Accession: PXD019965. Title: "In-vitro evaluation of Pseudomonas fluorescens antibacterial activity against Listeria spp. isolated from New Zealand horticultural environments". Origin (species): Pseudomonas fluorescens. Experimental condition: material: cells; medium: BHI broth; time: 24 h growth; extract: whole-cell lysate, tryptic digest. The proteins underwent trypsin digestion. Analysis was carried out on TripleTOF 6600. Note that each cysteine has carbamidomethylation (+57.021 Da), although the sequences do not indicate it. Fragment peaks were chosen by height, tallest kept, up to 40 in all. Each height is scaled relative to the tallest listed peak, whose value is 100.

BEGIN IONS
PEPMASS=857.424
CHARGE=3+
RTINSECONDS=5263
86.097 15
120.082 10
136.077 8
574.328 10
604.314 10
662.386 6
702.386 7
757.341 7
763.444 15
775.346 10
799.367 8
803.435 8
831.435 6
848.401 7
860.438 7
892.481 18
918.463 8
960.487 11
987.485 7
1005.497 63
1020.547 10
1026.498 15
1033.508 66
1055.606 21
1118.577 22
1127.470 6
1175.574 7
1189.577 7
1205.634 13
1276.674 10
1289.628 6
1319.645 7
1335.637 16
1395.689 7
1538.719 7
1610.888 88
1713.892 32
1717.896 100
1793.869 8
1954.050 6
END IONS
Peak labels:
  1005.50 y(10)
  1118.58 y(11)
  86.10 immonium L/I
  120.08 immonium F
  574.33 y(6)
  918.46 y(9)
  803.44 y(8)
  136.08 immonium Y
  702.39 y(7)
  1395.69 y(13)
  987.49 y(10)-H2O
  1175.57 b(10)
  1289.63 b(11)
Likeliest peptide: FLQGQLTCNLNYLSDTQASLGAR 85%
Formula: C110H176N32O37S
Calculated monoisotopic mass: 2569.2595 Da
Intensity explained: 26%
Backbone bonds with an ion: 8 of 22
Likely interfering peptide: SSATAEDLPDASFAGQQETFLNIR, charge 3, m/z 856.75; its peaks: y(6) 763.44, b(8) 775.35, y(7) 892.48, y(8) 1020.55, y(16) 1793.87